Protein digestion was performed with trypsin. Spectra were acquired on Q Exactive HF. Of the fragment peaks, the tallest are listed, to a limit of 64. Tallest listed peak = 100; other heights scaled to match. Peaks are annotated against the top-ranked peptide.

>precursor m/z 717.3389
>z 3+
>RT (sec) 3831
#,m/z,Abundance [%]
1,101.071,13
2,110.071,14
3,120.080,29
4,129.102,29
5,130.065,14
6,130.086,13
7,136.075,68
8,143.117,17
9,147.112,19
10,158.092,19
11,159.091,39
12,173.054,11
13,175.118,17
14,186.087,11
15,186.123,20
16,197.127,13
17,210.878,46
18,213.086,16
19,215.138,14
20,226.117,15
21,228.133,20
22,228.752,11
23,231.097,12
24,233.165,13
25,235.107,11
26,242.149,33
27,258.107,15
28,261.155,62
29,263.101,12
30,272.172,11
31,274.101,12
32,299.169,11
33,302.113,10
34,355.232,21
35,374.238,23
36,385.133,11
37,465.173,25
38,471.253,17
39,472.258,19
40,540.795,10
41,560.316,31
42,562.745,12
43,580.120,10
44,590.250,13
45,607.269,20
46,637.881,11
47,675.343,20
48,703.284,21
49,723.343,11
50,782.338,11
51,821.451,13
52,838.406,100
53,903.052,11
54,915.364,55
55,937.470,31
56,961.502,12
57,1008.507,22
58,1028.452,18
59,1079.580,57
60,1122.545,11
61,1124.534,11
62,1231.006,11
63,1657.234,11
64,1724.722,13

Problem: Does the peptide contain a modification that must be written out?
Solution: None to report.

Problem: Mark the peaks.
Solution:
  147.112 y1 +K
  261.155 y2 +N
  374.238 y3 +I
  560.316 y4 +W
  675.343 y5 +D
  838.406 y6 +Y
  937.470 y7 +V
  1008.507 y8 +A
  1122.545 y9 +N
  173.054 b2 +GD
  274.101 b3 +T
  703.284 b7
  915.364 b9 +PD
  1028.452 b10 +I
  607.269 b12^2 +NA
  129.102 y1-H2O
  130.086 y1-NH3
  385.133 b4-H2O
  782.338 b8-H2O
  562.745 b11-H2O^2
  158.092 internal NA-CO
  186.087 internal NA
  186.123 internal GK
  213.086 internal DP
  228.133 internal IN
  231.097 internal TE
  299.169 internal INA
  302.113 internal DW
  465.173 internal YDW
  136.075 immonium Y
  159.091 immonium W

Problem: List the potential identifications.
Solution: GDTEGKDPDINAVYDWINK - very strong, 99%

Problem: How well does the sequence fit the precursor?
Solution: The m/z calculates to 717.3394, so the error is -0.7 ppm.